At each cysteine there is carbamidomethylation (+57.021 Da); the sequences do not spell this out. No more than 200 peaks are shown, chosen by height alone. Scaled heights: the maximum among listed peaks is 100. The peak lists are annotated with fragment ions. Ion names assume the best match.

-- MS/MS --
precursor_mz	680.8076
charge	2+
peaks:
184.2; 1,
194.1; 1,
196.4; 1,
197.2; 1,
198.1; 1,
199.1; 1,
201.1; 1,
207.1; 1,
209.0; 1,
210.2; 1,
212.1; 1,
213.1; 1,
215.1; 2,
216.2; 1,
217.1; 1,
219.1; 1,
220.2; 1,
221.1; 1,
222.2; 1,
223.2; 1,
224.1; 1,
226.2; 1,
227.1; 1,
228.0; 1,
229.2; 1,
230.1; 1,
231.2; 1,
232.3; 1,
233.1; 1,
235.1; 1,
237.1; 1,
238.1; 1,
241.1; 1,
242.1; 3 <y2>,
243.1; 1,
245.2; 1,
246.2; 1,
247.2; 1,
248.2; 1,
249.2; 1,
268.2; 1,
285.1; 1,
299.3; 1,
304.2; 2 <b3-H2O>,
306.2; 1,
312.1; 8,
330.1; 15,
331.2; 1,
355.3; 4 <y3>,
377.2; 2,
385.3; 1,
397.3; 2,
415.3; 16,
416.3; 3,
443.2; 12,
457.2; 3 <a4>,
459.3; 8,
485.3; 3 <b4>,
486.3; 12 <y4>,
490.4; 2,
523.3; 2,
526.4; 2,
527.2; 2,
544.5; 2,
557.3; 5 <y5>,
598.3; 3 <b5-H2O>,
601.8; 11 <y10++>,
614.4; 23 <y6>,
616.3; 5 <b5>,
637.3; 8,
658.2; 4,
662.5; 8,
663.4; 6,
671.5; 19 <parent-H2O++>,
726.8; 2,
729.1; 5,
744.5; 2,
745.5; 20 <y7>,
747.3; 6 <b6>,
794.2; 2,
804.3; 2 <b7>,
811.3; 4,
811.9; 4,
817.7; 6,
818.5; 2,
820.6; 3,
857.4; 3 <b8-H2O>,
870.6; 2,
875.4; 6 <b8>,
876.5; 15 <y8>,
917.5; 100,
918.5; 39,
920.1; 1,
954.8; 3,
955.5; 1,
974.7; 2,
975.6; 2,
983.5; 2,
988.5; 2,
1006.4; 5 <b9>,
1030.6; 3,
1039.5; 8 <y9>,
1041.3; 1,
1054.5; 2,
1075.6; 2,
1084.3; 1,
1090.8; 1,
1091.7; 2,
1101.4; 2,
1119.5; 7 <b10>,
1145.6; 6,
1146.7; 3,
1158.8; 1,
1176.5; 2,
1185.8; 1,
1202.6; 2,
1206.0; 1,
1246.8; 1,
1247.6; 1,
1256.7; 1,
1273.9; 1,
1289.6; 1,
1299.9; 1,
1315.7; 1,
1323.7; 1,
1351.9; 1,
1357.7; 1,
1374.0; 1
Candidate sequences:
#1 ASYYMMGAMLGR[+10.0083], probability 0.99
Matched intensity: 33%
Backbone bonds with an ion: 9 of 11
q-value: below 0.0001
Protein's organism: Staphylococcus aureus
Observed mass: 1359.601 Da

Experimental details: The sample analysed here came from Staphylococcus aureus subsp. aureus str. Newman. Recorded for this sample: strain: Newman; material: cells; medium: chemically defined medium without methionine; treatment: methionine addition after methionine deprivation; dose: 10 mM methionine. Protease: trypsin. MS2 resolution: low (0.5 m/z tolerance).